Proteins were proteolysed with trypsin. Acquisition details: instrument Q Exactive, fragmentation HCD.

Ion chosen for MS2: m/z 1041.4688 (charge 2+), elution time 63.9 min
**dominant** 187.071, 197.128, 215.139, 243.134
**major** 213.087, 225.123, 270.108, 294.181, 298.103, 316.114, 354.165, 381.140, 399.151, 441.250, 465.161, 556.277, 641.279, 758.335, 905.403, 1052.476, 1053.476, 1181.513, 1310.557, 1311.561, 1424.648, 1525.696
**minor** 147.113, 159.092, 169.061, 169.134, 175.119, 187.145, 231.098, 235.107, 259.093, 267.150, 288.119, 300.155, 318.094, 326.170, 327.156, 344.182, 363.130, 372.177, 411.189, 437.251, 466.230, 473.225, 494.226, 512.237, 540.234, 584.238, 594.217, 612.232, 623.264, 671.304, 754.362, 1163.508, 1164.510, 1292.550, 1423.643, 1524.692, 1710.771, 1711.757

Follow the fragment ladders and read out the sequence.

Since the precursor at m/z 1041.4688 has charge 2+, its neutral mass is 2080.923 Da.

y series | from C-terminus | start H2O + H+ (19.018):
y1 147.113: +128.095 = K
y2 294.181: +147.068 = F
y3 441.250: +147.069 = F
y4 556.277: +115.027 = D
y5 671.304: +115.027 = D
y6 758.335: +87.031 = S
y7 905.403: +147.068 = F
y8 1052.476: +147.073 = F
y9 1181.513: +129.037 = E
y10 1310.557: +129.044 = E
y11 1423.643: +113.086 = L/I
y12 1524.692: +101.049 = T
MH+ - last y ion: 557.24 = a gap that this step does not resolve

With a proton (1.007) as the starting point, the b ladder from the N-terminus reads:
b2 243.134: +242.127 = a gap that fits E + L/I, or K + N (order open)
b3 372.177: +129.043 = E

Across the two ladders, b 372.177 to the complement of y 1524.692: 186.07 = a gap that fits W, or A + D, or E + G (order open)

Combined: [gap 242.127]E[gap 186.07]TLEEFFSDDFFK. These steps give only the mass of each gap. L is written for L/I.

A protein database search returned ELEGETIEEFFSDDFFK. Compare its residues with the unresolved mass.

EL weighs 242.127, for the gap of 242.127.
GE weighs 186.064, for the gap of 186.07.
The whole peptide comes to 2080.915 Da, against 2080.923 measured.

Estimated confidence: firm
Labelled peaks: 147.113 is y1, 169.061 is int. EG-H2O, 187.071 is int. EG, 213.087 is int. ET-H2O, 215.139 is a2, 225.123 is b2-H2O, 231.098 is int. ET, 235.107 is int. FS, 243.134 is b2, 259.093 is int. EE, 270.108 is int. GET-H2O, 288.119 is int. GET, 294.181 is y2, 298.103 is int. EGE-H2O, 300.155 is int. LEG, 316.114 is int. EGE, 318.094 is int. SDD, 344.182 is a3, 354.165 is b3-H2O, 372.177 is b3, 411.189 is b4-H2O, 441.250 is y3, 465.161 is int. FSDD, 473.225 is int. ETIE, 540.234 is b5-H2O, 556.277 is y4, 641.279 is b6-H2O, 671.304 is y5, 754.362 is b7-H2O, 758.335 is y6, 905.403 is y7, 1052.476 is y8, 1053.476 is y8+i, 1163.508 is y9-H2O, 1181.513 is y9, 1292.550 is y10-H2O, 1310.557 is y10, 1311.561 is y10+i, 1423.643 is y11, 1424.648 is y11+i, 1524.692 is y12, 1525.696 is y12+i